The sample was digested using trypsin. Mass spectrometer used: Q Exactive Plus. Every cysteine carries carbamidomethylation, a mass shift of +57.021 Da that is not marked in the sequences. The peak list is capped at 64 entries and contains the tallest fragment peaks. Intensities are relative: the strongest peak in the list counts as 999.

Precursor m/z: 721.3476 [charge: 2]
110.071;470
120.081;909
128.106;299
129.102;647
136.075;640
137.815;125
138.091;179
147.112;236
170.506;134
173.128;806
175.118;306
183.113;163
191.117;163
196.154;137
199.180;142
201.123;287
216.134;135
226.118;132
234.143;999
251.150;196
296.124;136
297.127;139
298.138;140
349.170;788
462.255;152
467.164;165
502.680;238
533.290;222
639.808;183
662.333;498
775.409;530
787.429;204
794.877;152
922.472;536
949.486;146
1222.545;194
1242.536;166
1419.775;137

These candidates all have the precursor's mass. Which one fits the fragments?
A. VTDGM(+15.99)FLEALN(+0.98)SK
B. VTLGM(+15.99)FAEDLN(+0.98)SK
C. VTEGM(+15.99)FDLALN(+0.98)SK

A: VTDGM(+15.99)FLEALN(+0.98)SK. Number of matched b and y ions: 8 for A, 5 for B and 6 for C.

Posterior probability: 99%
Fragment annotation: 147.112 (y1), 234.143 (y2), 349.170 (y3), 462.255 (y4), 533.290 (y5), 662.333 (y6), 775.409 (y7), 201.123 (b2), 129.102 (y1-H2O), 216.134 (y2-H2O), 183.113 (b2-H2O), 298.138 (b3-H2O), 173.128 (a2), 120.081 (imm. F)